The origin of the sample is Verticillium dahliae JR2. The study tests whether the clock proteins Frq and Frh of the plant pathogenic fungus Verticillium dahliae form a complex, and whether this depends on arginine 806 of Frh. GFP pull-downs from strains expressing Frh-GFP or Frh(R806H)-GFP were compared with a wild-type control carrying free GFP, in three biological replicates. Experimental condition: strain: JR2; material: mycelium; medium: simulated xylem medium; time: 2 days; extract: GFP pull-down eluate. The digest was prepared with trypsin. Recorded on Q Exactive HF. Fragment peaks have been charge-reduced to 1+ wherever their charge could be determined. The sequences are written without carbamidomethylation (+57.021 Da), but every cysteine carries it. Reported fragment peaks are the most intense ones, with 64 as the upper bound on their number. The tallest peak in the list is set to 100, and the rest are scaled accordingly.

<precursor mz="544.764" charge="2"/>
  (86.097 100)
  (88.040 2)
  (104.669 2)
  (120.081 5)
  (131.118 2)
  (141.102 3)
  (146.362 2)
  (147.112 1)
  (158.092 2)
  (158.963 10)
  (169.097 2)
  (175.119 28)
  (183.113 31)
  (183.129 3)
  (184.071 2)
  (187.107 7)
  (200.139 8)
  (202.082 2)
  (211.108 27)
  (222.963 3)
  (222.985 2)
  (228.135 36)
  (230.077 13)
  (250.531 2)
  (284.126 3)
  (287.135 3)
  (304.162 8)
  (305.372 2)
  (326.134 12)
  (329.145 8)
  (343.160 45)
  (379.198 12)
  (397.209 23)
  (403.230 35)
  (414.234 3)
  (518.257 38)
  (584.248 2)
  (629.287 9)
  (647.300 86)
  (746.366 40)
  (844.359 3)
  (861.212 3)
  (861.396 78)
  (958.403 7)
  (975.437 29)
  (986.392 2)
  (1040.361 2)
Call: LNDVEDVER [0.99]
Formula: C44H73N13O19 | Calculated mass: 1087.5146 Da | Cleavages seen: 8 of 8 | Species: Verticillium dahliae | Measured neutral mass: 1087.513 Da | Order not fixed by the main ion series: none
Peak identities:
86.097,immonium L/I
88.040,immonium D
158.092,y_1-NH3
175.119,y_1
200.139,a_2
202.082,internal ND-CO
211.108,b_2-NH3
228.135,b_2
230.077,internal ND
287.135,y_2-NH3
304.162,y_2
326.134,b_3-NH3
329.145,internal NDV
343.160,b_3
403.230,y_3
518.257,y_4
629.287,y_5-H2O
647.300,y_5
746.366,y_6
861.396,y_7
958.403,y_8-NH3
975.437,y_8